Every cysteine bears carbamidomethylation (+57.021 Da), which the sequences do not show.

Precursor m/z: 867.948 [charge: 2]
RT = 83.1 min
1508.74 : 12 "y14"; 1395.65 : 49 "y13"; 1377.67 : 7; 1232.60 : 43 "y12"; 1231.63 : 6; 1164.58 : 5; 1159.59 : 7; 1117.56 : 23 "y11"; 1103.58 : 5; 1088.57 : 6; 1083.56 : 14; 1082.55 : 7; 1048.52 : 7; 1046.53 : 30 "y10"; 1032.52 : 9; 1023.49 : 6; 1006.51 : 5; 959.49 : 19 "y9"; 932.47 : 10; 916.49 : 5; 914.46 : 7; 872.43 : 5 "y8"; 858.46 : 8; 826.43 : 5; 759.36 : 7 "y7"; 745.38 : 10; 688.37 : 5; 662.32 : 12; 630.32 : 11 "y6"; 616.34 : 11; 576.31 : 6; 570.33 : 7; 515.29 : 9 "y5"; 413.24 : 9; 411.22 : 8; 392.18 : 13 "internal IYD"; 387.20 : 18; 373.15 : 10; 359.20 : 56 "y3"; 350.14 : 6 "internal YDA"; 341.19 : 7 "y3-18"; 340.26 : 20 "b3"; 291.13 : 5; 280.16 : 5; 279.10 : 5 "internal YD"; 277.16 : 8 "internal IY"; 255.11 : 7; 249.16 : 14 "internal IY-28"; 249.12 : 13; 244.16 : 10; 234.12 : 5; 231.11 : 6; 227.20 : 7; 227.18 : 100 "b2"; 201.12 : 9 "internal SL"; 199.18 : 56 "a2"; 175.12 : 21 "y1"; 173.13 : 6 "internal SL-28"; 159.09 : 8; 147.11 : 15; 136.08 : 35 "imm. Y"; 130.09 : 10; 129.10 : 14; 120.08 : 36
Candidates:
1. LLIYDASSLES[Formyl]GVPSR (90%)
Formula: C76H123N19O27 | Calculated monoisotopic mass: 1733.8836 Da | Bond coverage: 12 of 15 | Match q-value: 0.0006 | From protein: Immunoglobulin kappa variable 1D-13 (IGKV1D-13, A0A0B4J2D9) | Location: 68-83 | Order taken from the database: G12-V13, P14-S15

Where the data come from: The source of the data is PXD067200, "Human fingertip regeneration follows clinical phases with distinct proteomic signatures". Organism of origin: Homo sapiens. Conditions of this sample: material: wound fluid; clinical group: fingertip amputation wound; treatment: silicone finger cap. For digestion, trypsin was used. Instrument for these spectra: Q Exactive HF.